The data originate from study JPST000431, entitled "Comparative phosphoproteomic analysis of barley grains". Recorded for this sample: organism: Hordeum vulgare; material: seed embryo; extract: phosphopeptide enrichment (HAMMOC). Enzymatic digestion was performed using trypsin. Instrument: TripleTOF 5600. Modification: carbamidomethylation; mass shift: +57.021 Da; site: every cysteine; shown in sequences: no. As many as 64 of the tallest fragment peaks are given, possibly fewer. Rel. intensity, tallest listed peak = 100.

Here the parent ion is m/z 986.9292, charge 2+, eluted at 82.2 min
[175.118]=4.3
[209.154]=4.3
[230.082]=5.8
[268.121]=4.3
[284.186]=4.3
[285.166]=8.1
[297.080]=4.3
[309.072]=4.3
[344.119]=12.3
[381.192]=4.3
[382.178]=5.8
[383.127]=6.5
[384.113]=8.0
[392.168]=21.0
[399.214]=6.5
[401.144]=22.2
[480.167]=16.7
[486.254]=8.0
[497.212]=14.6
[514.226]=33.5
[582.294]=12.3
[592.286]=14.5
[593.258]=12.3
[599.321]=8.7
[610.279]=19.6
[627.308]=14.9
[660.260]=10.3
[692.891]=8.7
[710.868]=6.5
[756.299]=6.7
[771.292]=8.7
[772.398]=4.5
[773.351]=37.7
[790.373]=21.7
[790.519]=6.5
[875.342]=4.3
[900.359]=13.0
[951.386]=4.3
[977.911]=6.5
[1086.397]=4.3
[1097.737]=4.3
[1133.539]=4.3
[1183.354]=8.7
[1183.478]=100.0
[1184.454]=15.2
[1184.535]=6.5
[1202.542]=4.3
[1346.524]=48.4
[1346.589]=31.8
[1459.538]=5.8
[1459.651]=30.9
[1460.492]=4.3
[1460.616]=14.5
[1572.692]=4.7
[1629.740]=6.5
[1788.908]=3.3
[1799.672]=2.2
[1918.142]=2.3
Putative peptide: DNNGIIYPWETYDGCR (prob. 99%)
Precursor mass error: +0.9 ppm; Matched intensity: 58%; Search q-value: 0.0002; Observed mass: 1971.844 Da; Order not shown by the fragments: D1-N3, P8-W9, T11-D13, G14-C15
Peak labels:
175.118  y1
344.119  b3
383.127  b4-H2O
384.113  b4-NH3
392.168  y3
401.144  b4
514.226  b5
610.279  b6-NH3
627.308  b6
773.351  b7-NH3
790.373  b7
900.359  y7
977.911  prec-H2O(2+)
1183.478  y9
1184.535  b10-H2O
1202.542  b10
1346.524  y10
1459.651  y11
1572.692  y12
1629.740  y13